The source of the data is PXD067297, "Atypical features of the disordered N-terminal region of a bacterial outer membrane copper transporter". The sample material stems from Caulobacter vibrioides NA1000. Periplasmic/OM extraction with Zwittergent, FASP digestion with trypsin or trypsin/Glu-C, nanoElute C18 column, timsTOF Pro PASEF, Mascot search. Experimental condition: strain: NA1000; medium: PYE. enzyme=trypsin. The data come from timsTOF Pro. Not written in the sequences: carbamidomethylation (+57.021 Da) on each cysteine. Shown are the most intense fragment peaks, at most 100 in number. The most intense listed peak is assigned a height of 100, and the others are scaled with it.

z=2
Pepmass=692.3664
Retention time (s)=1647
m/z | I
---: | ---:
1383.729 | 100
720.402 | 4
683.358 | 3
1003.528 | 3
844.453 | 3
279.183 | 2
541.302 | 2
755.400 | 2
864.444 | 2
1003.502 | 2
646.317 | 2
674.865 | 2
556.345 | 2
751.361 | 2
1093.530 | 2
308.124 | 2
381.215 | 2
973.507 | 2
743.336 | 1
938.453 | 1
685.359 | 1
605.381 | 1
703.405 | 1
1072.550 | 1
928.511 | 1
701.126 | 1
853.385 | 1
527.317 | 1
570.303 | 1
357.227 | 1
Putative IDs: {"RTVYISPADFSK": "90%"}
Modified residues: none | Error: -0.8 ppm | Explained intensity: 77% | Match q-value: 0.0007 | Protein match: TonB dependent receptor (CCNA_02743, A0A0H3C9W4) | Protein positions: 340-351 | Stretches of unproven order: R1-V3, P7-D9, F10-K12
Fragment annotation: p 1383.729; b6 720.402; p-H2O^2+ 683.358; b9 1003.528; y8 864.444; y6-H2O 646.317; y7 751.361; y3 381.215; b3 357.227